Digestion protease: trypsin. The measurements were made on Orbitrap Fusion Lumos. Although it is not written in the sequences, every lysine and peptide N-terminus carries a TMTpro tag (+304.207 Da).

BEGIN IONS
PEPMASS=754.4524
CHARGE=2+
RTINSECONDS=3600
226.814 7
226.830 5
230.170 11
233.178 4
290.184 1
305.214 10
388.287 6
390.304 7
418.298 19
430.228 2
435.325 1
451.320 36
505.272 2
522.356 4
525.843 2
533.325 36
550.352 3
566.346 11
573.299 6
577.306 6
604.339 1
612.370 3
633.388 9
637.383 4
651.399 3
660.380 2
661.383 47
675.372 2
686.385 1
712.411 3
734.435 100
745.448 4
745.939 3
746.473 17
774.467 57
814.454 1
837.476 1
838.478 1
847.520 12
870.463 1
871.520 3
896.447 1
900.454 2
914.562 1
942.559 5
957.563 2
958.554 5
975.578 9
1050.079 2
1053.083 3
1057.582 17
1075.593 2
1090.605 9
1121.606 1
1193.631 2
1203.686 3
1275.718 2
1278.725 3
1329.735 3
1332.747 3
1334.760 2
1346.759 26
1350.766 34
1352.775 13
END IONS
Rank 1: LDQLPADK
Est. probability: 99%
Modified residues: only the fixed ones; Molecular formula: C55[13C]14H116N12[15N]4O20; Calculated mass: 1506.8903 Da; Matched intensity: 70%; Cleavages seen: 7 of 7; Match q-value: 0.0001; Neutral mass: 1506.890 Da; Stretches of unproven order: none
Ions assigned: 305.214 -> cleaved tag, 390.304 -> a1, 418.298 -> b1, 451.320 -> y1, 533.325 -> b2, 566.346 -> y2, 633.388 -> a3, 637.383 -> y3, 661.383 -> b3, 734.435 -> y4, 745.448 -> parent-H2O(2+), 745.939 -> parent-NH3(2+), 746.473 -> a4, 774.467 -> b4, 847.520 -> y5, 871.520 -> b5, 914.562 -> a6, 942.559 -> b6, 957.563 -> y6-H2O, 958.554 -> y6-NH3, 975.578 -> y6, 1057.582 -> b7, 1090.605 -> y7